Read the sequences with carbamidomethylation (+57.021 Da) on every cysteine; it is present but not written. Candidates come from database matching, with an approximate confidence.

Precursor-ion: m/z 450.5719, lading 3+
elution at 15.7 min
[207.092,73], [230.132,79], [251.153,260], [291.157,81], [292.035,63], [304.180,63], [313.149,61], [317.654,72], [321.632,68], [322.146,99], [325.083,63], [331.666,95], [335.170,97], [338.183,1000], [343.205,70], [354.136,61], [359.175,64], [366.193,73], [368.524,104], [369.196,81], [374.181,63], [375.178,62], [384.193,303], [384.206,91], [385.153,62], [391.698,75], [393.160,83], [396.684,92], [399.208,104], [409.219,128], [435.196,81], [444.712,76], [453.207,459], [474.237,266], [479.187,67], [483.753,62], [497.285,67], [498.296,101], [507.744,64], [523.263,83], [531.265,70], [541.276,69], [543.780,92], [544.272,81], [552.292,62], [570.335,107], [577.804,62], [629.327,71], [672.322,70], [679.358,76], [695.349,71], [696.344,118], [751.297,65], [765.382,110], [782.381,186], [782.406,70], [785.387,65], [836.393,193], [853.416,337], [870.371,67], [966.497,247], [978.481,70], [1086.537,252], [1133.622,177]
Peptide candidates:
1) FVHLASNKDYR	secure, 99%
PTMs: none
Elemental formula: C61H92N18O17
Mass error: +3.8 ppm
Intensity explained: 50%
Bonds covered: 8 of 10
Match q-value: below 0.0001
Taxon: Brucella abortus
Measured neutral mass: 1348.694 Da
What each peak is:
251.15: int. HL
291.16: y4^2
338.18: y2
366.19: b3-18
368.52: y9^3
384.21: b3
391.70: y6^2
409.22: int. HLAS
435.20: y3-18
453.21: y3
483.75: y8^2
497.29: b4
543.78: y9-17^2
552.29: y9^2
695.35: y5
782.38: y6
836.39: y7-17
853.42: y7
966.50: y8
1086.54: y9-17

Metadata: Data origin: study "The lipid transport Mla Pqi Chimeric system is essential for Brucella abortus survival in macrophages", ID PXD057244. The sample was prepared from Brucella abortus. Conditions of this sample: material: cell lysate; extract: Strep-tag affinity pull-down of MpcA (MagStrep XT beads). Enzymatic digestion was performed using trypsin. Spectra were acquired on timsTOF Pro.